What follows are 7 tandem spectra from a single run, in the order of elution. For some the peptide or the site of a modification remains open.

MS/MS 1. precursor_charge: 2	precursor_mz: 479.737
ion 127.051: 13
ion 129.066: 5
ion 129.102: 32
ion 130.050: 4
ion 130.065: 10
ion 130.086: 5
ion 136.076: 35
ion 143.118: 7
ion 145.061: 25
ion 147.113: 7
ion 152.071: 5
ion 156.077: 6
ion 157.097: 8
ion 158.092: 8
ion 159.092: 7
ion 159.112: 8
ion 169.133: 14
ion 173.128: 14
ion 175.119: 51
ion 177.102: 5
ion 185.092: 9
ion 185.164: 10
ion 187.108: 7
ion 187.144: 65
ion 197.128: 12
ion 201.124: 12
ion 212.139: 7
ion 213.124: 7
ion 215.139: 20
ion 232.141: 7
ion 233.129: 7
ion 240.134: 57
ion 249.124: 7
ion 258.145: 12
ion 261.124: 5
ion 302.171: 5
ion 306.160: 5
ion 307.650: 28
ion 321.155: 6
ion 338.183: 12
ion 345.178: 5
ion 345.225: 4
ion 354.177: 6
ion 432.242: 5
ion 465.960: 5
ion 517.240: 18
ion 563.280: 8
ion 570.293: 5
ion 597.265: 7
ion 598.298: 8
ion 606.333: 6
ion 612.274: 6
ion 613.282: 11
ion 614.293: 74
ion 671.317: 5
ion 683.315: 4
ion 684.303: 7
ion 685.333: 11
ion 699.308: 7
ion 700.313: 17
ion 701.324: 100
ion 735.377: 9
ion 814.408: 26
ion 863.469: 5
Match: none found

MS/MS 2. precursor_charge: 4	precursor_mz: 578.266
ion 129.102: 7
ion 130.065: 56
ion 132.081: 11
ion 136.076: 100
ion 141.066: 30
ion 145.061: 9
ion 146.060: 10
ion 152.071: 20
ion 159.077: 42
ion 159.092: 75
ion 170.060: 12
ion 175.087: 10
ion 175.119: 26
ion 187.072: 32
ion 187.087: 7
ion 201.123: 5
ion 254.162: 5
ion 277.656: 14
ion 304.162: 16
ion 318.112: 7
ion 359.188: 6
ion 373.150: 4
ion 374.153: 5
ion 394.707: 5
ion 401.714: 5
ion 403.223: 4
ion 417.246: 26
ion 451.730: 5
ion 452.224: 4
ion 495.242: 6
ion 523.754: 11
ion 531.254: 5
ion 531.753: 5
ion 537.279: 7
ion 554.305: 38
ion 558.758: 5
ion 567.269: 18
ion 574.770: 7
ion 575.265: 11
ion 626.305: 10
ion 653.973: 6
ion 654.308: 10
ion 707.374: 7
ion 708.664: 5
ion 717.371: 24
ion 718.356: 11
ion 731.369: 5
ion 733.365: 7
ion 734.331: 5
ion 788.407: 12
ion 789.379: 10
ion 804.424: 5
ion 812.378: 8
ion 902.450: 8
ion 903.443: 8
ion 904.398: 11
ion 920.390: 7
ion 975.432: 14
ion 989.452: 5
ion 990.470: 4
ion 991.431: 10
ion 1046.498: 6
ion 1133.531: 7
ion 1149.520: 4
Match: GEYPRWDAW(+15.99)SGSNAYHIER
Confidence: 50%
Runners-up: GEYPRW(+15.99)DAWSGSNAYHIER (10%); GEYP(+15.99)RWDAWSGSNAYHIER (10%)
Same sequence; the site is what is uncertain.
What each peak is, assuming the first:
* 136.08 = imm. Y
* 159.09 = imm. W
* 159.08 = a2
* 554.31 = y4
* 187.07 = b2
* 417.25 = y3
* 175.12 = y1
* 717.37 = y5
* 567.27 = y10++
* 304.16 = y2
* 975.43 = b8
* 277.66 = y4++
* 788.41 = y6
* 904.40 = b7
* 523.75 = y9++
* 626.31 = int. PRWDA
* 654.31 = y16+++
* 145.06 = int. SG
* 902.45 = y7
* 1133.53 = y10
* 537.28 = y4-NH3
* 359.19 = y5++
* 1046.50 = y9
* 495.24 = y8++
* 558.76 = y10-NH3++
* 708.66 = y17+++
* 394.71 = y6++
* 254.16 = int. PR
* 451.73 = y7++
* 373.15 = int. WDA

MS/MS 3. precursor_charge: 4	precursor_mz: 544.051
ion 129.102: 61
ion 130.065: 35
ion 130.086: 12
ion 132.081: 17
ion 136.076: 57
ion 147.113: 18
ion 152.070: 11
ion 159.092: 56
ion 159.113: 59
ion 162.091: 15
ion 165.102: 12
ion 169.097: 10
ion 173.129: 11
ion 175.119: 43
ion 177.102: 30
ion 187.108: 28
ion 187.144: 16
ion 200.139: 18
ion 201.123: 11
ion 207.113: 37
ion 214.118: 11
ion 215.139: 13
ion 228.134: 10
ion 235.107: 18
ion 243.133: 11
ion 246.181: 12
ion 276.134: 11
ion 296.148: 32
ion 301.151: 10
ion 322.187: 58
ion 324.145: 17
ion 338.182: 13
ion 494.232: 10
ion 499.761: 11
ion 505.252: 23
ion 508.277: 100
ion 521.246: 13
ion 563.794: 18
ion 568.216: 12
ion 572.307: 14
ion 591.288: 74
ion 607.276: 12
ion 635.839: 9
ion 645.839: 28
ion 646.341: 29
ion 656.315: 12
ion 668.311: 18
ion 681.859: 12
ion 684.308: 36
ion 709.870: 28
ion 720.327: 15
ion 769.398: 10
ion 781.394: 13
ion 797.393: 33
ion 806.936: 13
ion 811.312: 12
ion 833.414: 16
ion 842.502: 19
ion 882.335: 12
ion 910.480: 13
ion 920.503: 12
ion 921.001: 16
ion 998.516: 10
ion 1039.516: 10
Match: FSVNLDVKH(+57.02)FSPEELKVK
Confidence: 30%
What each peak is:
* 129.10 = y1-H2O
* 207.11 = a2
* 842.50 = y7
* 235.11 = b2
* 147.11 = y1
* 921.00 = y15++ 13C
* 806.94 = y13++
* 246.18 = y2
* 130.09 = y1-NH3
* 920.50 = y15++
* 635.84 = y10++

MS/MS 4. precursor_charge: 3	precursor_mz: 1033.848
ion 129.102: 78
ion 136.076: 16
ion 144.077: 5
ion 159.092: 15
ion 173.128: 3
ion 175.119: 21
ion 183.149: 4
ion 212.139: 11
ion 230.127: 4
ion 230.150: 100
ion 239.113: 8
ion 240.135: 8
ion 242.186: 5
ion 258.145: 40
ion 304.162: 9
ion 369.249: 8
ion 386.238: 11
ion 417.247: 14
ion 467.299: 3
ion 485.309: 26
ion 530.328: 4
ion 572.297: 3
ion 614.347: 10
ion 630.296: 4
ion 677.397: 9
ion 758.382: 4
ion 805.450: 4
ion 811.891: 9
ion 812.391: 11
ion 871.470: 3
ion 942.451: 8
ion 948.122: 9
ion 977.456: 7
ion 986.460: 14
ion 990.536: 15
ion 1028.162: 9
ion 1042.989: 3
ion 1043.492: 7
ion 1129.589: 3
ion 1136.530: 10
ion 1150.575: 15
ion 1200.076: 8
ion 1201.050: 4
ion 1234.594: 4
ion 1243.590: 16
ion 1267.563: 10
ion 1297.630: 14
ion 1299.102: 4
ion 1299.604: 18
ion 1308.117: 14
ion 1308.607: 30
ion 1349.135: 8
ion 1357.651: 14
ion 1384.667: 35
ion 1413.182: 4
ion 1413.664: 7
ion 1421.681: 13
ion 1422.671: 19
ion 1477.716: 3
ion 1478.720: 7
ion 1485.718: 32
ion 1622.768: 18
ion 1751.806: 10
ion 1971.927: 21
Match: (+57.02)-SLKVESGAWIGYEHTSFC(+57.02)GQQFILER
Confidence: 70%
What each peak is:
* 230.15 = a2
* 258.15 = b2
* 1384.67 = y11
* 1485.72 = y12
* 1308.61 = y22++ 13C
* 485.31 = b4
* 175.12 = y1
* 1971.93 = y16
* 1622.77 = y13
* 1299.60 = y22-NH3++
* 136.08 = imm. Y
* 1243.59 = y21++
* 159.09 = imm. W
* 990.54 = y8
* 1150.58 = y9
* 986.46 = y16++
* 1357.65 = y23++
* 1297.63 = y10
* 417.25 = y3
* 1308.12 = y22++
* 1421.68 = y24++
* 386.24 = b3
* 812.39 = y13++ 13C
* 614.35 = b5
* 1751.81 = y14
* 1028.16 = p-NH3+++
* 811.89 = y13++
* 304.16 = y2
* 677.40 = y5
* 948.12 = y24+++
* 1349.14 = y23-NH3++
* 239.11 = int. HT
* 1200.08 = y20++
* 240.14 = b2-H2O
* 1043.49 = y17++ 13C
* 977.46 = y16-H2O++
* 242.19 = int. LK
* 1299.10 = y22-H2O++
* 530.33 = y4
* 1234.59 = y21-H2O++
* 1413.18 = y24-NH3++
* 805.45 = y6
* 467.30 = b4-H2O
* 1477.72 = b13
* 1042.99 = y17++

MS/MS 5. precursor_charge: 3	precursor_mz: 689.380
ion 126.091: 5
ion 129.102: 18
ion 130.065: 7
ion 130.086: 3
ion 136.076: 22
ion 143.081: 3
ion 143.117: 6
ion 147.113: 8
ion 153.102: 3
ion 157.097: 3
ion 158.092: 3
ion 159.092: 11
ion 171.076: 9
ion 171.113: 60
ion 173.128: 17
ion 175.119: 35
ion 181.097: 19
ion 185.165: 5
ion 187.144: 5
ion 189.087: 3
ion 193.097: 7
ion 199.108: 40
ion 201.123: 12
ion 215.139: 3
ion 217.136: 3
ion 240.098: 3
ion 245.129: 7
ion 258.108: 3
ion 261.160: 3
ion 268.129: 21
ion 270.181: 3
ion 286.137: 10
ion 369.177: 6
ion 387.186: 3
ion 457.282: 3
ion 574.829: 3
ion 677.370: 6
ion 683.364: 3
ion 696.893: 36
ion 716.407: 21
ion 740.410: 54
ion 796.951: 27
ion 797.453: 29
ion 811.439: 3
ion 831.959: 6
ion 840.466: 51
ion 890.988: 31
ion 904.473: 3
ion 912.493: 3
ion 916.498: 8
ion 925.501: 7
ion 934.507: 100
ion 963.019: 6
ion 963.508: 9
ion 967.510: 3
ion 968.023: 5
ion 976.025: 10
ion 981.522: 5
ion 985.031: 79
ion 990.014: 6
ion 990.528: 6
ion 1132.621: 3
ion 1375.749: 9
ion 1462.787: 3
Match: PTSTSLSPFYLRPPSFLR
Confidence: 99%
Calculated mass: 2065.0997 Da
Intensity explained: 82%
Cleavages seen: 10 of 17
What each peak is:
* 934.51 = y16++
* 985.03 = y17++
* 171.11 = a2
* 740.41 = y12++
* 840.47 = y14++
* 199.11 = b2
* 696.89 = y11++
* 175.12 = y1
* 890.99 = y15++
* 797.45 = y13++ 13C
* 796.95 = y13++
* 136.08 = imm. Y
* 716.41 = y6
* 268.13 = b3-H2O
* 181.10 = b2-H2O
* 173.13 = int. SL-CO
* 201.12 = int. SL
* 976.03 = y17-H2O++
* 286.14 = b3
* 1375.75 = y11-NH3
* 171.08 = int. TS-H2O
* 245.13 = int. PF
* 925.50 = y16-H2O++
* 369.18 = b4-H2O
* 831.96 = y14-NH3++
* 1462.79 = y12-NH3
* 683.36 = p-H2O+++
* 158.09 = y1-NH3
* 574.83 = y9++
* 217.14 = int. PF-CO
* 387.19 = b4
* 189.09 = int. TS
* 261.16 = int. FL

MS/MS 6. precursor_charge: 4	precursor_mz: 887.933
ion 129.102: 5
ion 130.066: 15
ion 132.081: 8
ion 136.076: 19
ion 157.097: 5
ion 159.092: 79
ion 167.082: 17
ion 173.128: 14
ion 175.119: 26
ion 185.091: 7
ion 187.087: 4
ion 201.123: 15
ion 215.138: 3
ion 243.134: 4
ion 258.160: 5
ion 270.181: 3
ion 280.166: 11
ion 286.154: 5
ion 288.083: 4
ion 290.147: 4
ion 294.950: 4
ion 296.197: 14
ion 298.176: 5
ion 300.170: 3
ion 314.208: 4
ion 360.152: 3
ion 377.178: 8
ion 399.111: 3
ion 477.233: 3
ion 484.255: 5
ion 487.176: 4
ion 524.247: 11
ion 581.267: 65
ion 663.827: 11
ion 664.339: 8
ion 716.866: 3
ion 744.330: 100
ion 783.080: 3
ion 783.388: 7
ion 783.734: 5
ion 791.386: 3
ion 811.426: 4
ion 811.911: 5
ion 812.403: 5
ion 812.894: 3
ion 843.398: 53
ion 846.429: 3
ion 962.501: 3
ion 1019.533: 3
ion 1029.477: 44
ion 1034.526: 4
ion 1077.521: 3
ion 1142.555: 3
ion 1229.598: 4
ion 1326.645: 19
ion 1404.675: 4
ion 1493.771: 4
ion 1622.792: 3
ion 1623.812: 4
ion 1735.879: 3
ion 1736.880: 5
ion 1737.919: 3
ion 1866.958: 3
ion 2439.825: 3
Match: ISLFEGAN(+0.98)FKGNTIEIQGDDAPSLWVYGFSDR selected as M+1
Confidence: 65%
Runners-up: ISLFEGANFKGN(+0.98)TIEIQ(+0.98)GDDAPSLWVYGFSDR (10%); ISLFEGAN(+0.98)FKGNTIEIQ(+0.98)GDDAPSLWVYGFSDR (10%)
What each peak is, assuming the first:
* 744.33 = y6
* 159.09 = imm. W
* 581.27 = y5
* 843.40 = y7
* 1029.48 = y8
* 175.12 = y1
* 1326.65 = y11
* 136.08 = imm. Y
* 167.08 = int. PS-H2O
* 201.12 = b2
* 296.20 = b3-H2O
* 173.13 = a2
* 280.17 = int. PSL-H2O
* 524.25 = y4
* 663.83 = y11++
* 377.18 = y3
* 185.09 = int. PS
* 1736.88 = b16 13C
* 258.16 = int. WV-CO
* 484.26 = int. PSLW
* 157.10 = int. PS-CO
* 286.15 = int. WV
* 298.18 = int. PSL
* 811.91 = b15++
* 1229.60 = y10
* 243.13 = int. IE
* 1493.77 = b14
* 288.08 = int. GDD
* 314.21 = b3
* 290.15 = y2
* 215.14 = int. TI
* 1735.88 = b16
* 360.15 = y3-NH3
* 1622.79 = b15
* 1142.56 = y9
* 477.23 = int. SLFE
* 300.17 = int. LW

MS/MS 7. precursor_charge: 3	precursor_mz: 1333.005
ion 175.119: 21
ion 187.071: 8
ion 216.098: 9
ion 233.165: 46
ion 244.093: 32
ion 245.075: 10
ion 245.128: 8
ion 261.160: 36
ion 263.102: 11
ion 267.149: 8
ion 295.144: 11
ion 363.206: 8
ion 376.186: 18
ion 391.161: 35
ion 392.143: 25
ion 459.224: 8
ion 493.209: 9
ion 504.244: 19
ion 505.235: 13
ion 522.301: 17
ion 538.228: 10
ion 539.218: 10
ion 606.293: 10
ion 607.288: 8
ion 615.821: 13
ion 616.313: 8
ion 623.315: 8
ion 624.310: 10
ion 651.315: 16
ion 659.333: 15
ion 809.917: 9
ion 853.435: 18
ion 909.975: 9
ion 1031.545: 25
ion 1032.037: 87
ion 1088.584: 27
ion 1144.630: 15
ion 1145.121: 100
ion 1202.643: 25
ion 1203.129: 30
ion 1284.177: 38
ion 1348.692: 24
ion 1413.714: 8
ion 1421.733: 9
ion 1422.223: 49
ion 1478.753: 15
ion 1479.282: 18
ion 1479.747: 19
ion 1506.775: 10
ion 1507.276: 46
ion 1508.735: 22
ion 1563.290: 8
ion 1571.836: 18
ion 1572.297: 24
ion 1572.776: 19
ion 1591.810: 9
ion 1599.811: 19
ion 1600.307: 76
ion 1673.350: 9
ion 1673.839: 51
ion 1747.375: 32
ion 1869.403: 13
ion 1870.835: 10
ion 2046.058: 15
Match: LFDQFFGEGLFEYDLLPFLSSTISPYYRQ(+0.98)SLFR
Confidence: 90%
Calculated mass: 3995.9662 Da
Intensity explained: 72%
Cleavages seen: 22 of 32
What each peak is:
* 1145.12 = y19++
* 1032.04 = y17++
* 1600.31 = y27++
* 1673.84 = b28++
* 1422.22 = y23++
* 233.17 = a2
* 1507.28 = y25++
* 1284.18 = y21++
* 261.16 = b2
* 391.16 = int. FDQ
* 244.09 = int. DQ
* 1747.38 = y29++
* 1088.58 = y18++
* 1202.64 = y20++
* 1348.69 = y22++
* 175.12 = y1
* 504.24 = b4
* 853.44 = y14++
* 376.19 = b3
* 522.30 = y4
* 651.32 = b5
* 2046.06 = y17-NH3
* 659.33 = y10++
* 1478.75 = y24++
* 615.82 = y9++
* 263.10 = int. FD
* 295.14 = int. FF
* 538.23 = int. FDQF
* 909.98 = y15++
* 216.10 = int. DQ-CO
* 1591.81 = y27-NH3++
* 809.92 = y13++
* 267.15 = int. FF-CO
* 1563.29 = y26-NH3++
* 187.07 = int. GE
* 1413.71 = y11-NH3
* 245.13 = int. PF

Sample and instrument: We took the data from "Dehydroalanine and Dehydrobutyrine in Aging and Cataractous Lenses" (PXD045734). Sample organism: Homo sapiens. Sample conditions: material: lens fiber cells; extract: urea-insoluble fraction; lens region: outer nucleus. Peptides were generated by digestion with trypsin. Peptides were fragmented with HCD and the spectra were recorded on Q Exactive.